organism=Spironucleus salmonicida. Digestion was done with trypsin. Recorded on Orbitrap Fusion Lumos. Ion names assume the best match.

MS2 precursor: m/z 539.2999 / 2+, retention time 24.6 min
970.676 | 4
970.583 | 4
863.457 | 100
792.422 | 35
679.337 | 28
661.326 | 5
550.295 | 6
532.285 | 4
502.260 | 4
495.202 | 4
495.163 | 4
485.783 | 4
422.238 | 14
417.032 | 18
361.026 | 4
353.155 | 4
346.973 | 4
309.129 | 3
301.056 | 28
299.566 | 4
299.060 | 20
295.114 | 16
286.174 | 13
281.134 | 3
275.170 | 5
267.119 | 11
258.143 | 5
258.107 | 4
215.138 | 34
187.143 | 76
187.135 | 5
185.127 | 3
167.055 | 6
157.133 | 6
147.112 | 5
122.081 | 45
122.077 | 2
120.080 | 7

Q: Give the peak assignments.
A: 147.11 -> y1 +K, 275.17 -> y2 +Q, 422.24 -> y3 +F, 550.30 -> y4 +Q, 679.34 -> y5 +E, 792.42 -> y6 +L, 863.46 -> y7 +A, 215.14 -> b2 +TL, 286.17 -> b3 +A, 258.14 -> y2-NH3, 532.29 -> y4-H2O, 661.33 -> y5-H2O, 187.14 -> a2, 157.13 -> LA-CO internal, 185.13 -> LA internal, 258.11 -> EQ internal, 120.08 -> immonium F

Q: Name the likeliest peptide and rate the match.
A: TLALEQFQK, probability 99%

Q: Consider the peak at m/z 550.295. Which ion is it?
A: The peak at m/z 550.295 is assigned to y4, which represents the last 4 residues (QFQK), charge 1+.